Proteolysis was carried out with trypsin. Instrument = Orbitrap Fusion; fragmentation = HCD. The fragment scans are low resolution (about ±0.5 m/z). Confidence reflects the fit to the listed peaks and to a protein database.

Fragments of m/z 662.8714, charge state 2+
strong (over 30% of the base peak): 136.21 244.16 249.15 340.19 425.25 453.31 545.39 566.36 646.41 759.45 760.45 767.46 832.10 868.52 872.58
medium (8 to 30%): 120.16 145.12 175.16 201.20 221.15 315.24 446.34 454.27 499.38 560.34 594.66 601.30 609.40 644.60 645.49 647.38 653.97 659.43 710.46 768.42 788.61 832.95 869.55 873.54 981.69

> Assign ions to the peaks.
244.16 -> y(2), 315.24 -> y(3), 340.19 -> b(3), 425.25 -> a(4), 453.31 -> b(4), 454.27 -> b(4) 13C, 545.39 -> y(5), 566.36 -> b(5), 646.41 -> y(6), 647.38 -> y(6) 13C, 653.97 -> precursor-H2O^2, 759.45 -> y(7), 760.45 -> y(7) 13C, 872.58 -> y(8), 873.54 -> y(8) 13C

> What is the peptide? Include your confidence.
[Gln->pyro-Glu]-QLDLLITTEAPK
Confidence: very strong

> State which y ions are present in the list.
y2, y3, y5, y6, y7 and y8.

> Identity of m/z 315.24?
The m/z 315.24 peak is y(3), meaning the last 3 residues (APK), charge 1+.

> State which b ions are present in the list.
b3, b4 and b5.